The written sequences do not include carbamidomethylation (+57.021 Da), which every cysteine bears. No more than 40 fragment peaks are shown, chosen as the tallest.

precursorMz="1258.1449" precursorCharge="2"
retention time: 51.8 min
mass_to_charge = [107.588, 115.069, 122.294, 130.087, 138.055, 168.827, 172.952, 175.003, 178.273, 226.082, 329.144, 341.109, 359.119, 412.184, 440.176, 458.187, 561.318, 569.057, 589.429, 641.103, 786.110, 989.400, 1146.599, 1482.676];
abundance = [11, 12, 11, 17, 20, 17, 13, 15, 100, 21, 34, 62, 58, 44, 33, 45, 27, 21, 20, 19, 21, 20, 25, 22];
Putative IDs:
- ENDVIISINGQSVVSANDVSDVIK 60%
Neutral mass: 2514.275 Da
Fragment assignments: 130.087 is y1-17; 226.082 is b2-18; 329.144 is int NDV; 341.109 is b3-18; 359.119 is b3; 440.176 is b4-18; 458.187 is b4; 561.318 is y5; 1146.599 is y11

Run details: Organism(s): Homo sapiens. Conditioned media from leader and follower cultures; label-free LC-MS/MS proteomics on Orbitrap Fusion Lumos, searched against human UniProtKB/Swiss-Prot. Experimental condition: material: conditioned medium; strain: leader subpopulation. Proteins were subjected to digestion with trypsin. Fragmentation was carried out by HCD, with Thermo Orbitrap Fusion Lumos Tribrid as the instrument.